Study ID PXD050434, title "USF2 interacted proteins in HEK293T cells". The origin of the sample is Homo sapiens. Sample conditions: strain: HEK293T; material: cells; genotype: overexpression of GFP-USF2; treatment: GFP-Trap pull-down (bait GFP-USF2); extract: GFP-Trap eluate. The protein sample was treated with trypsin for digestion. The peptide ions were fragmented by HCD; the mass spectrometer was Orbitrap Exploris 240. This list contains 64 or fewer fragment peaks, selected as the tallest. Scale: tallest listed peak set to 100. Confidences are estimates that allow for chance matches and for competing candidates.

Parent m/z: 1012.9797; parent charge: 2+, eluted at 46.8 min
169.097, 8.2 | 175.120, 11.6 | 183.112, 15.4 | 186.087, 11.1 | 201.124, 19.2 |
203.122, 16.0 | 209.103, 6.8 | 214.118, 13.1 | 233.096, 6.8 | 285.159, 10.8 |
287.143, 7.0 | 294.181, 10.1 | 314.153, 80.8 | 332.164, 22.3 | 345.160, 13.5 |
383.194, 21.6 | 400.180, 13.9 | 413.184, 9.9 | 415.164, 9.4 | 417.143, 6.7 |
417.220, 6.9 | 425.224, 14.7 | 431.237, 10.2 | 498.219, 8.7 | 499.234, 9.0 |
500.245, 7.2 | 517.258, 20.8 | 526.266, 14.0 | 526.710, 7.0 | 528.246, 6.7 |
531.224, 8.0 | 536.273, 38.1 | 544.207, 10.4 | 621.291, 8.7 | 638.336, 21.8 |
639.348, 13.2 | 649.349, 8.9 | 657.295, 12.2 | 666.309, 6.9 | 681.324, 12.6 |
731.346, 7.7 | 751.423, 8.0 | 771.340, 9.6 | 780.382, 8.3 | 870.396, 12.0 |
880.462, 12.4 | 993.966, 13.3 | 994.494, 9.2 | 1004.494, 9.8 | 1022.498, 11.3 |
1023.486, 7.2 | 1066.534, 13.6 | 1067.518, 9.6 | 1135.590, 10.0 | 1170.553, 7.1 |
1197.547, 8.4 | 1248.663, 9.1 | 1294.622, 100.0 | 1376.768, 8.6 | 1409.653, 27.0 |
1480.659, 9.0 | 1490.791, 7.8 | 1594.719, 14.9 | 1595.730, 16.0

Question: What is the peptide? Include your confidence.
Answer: VTMVNADPMGEEINVMFK
Assignment confidence: 99%

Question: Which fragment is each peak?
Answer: 294.181 (y2+ +FK), 425.224 (y3+ +M), 638.336 (y5+ +NV), 751.423 (y6+ +I), 880.462 (y7+ +E), 1066.534 (y9+ +GE), 1197.547 (y10+ +M), 1294.622 (y11+ +P), 1409.653 (y12+ +D), 1480.659 (y13+ +A), 1594.719 (y14+ +N), 201.124 (b2+ +VT), 332.164 (b3+ +M), 431.237 (b4+ +V), 731.346 (b7+ +NAD), 183.112 (b2-H2O+), 314.153 (b3-H2O+), 528.246 (b5-NH3+), 186.087 (internal-NA), 214.118 (internal-VN), 233.096 (internal-TM), 285.159 (internal-VNA), 345.160 (internal-MVN), 415.164 (internal-ADPM), 544.207 (internal-PMGEE), 657.295 (internal-PMGEEI), 1595.730 (y14+ 13C)

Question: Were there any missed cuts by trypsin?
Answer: Zero missed sites.

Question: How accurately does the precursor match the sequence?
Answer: Calculation gives m/z 1012.9781, hence an error of +1.6 ppm.

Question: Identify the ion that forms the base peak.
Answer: At m/z 1294.622: y11+, corresponding to the last 11 residues (PMGEEINVMFK), charge 1+.

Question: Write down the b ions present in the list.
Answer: b2, b3, b4 and b7.